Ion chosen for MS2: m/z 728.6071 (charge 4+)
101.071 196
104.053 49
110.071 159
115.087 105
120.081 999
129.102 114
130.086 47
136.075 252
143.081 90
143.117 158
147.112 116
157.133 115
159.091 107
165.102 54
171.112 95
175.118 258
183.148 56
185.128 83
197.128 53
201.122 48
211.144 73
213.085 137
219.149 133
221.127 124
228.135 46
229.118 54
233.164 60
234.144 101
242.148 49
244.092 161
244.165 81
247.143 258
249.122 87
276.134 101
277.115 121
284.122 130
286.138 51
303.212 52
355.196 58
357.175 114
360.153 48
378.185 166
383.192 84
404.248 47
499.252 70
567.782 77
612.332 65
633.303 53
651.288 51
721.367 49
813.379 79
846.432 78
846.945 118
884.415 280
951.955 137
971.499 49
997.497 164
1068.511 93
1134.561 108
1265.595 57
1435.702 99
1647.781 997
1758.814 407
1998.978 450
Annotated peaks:
175.12 y1
813.38 y7
884.42 y8
997.50 y9
1134.56 y10
567.78 y10^2
1265.60 y11
633.30 y11^2
1435.70 y13
1647.78 y15
143.08 b2
499.25 b5
612.33 b6
1758.81 y16-NH3
115.09 a2
143.12 AV-CO internal
157.13 AL-CO internal
171.11 AV internal
185.13 AL internal
201.12 LD-CO internal
213.09 PD internal
221.13 TF-CO internal
229.12 LD internal
242.15 QL internal
244.09 DQ internal
249.12 TF internal
276.13 FQ internal
277.12 FE internal
284.12 PDA internal
286.14 DAV internal
357.18 LDQ internal
383.19 PDAV internal
651.29 PDAVMH internal
101.07 immonium Q
104.05 immonium M
110.07 immonium H
120.08 immonium F
Top hit: AALDQLFETFQPDAVMHLAAESHVDR, 0.90
PTMs: none | Formula: C128H195N35O41S | Theoretical neutral mass: 2910.3970 Da | Precursor error: +0.8 ppm | Bond coverage: 11 of 25 | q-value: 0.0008 | Order not shown by the fragments: L3-Q5, F7-Q11, P12-D13, A14-V15, A20-D25

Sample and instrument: Peptides were produced with trypsin as the protease. The experiment used Q Exactive as its mass spectrometer. Note that fragments of known charge are reported as if singly charged.